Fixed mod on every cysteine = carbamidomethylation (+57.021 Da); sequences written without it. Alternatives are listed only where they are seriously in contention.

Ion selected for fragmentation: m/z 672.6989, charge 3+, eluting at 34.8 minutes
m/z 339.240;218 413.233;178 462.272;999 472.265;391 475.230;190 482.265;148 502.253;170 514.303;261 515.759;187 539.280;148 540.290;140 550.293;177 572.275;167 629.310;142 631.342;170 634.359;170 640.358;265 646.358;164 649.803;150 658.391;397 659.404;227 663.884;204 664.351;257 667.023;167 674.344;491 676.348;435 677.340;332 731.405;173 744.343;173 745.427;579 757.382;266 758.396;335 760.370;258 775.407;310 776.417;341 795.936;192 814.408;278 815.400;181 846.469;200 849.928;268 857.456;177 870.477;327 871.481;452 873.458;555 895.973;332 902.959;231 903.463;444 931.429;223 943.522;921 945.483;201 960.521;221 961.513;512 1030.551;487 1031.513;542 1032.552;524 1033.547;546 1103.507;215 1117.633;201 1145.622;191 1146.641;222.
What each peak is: y4+ at 462.272; y6+ +PV at 658.391; y7+ +S at 745.427; y8+ +T at 846.469; y9+ +P at 943.522; y9++ at 472.265; y10+ +S at 1030.551; b4+ at 475.230; b7+ +VDA at 760.370; b8+ +L at 873.458; prec-NH3+++ at 667.023
Top candidate: AFQQVDALLSPTSPVPAFK, 99%
Mods: none | Elemental formula: C94H146N22O27 | Calculated mass: 2015.0728 Da | Cleavages seen: 9 of 18 | Order not fixed by the main ion series: A1-Q4, V5-A7, P14-V15, P16-K19

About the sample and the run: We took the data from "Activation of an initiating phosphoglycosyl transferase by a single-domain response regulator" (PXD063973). In terms of species, the sample is from Myxococcus xanthus DK 1622. Sample conditions: strain: DK1622 background; material: cells. Peptides were produced with trypsin as the protease. Precursors were fragmented using HCD; instrument: Orbitrap Exploris 480.